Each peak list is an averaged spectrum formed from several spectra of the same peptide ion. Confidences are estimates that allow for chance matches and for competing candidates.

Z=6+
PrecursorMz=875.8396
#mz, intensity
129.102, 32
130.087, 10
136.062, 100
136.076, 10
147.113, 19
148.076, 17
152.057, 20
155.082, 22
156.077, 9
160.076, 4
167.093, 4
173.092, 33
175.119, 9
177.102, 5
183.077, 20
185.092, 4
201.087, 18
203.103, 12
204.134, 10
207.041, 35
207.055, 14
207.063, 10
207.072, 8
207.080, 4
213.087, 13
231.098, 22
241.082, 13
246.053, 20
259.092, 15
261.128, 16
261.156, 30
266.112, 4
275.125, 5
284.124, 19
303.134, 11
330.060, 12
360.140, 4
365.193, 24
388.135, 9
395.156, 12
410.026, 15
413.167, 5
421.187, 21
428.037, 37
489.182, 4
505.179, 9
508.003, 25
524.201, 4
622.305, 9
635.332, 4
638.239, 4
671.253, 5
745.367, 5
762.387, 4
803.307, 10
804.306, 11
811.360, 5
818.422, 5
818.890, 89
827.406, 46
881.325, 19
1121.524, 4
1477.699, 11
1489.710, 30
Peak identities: [(147.113, "y1 +K"), (204.134, "y2 +G"), (261.156, "y3 +G"), (421.187, "y4 +C[Carbamidomethyl]"), (638.239, "y6 +GC[Carbamidomethyl]"), (881.325, "y9 +GGE"), (671.253, "y13^2+"), (129.102, "y1-H2O"), (130.087, "y1-NH3"), (360.140, "internal TEE"), (365.193, "internal VHGA"), (388.135, "internal EEE"), (489.182, "internal TEEE"), (505.179, "internal HDHD")]
Proposed peptides:
1. REATEEELAHGHVHGAHDHHHDHDGC[Carbamidomethyl]C[Carbamidomethyl]GGHGH[Phospho]DHGHEHGGEGC[Carbamidomethyl]C[Carbamidomethyl]GGK, low

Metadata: This sample is of Escherichia coli origin. The technique used to fragment the peptides was HCD.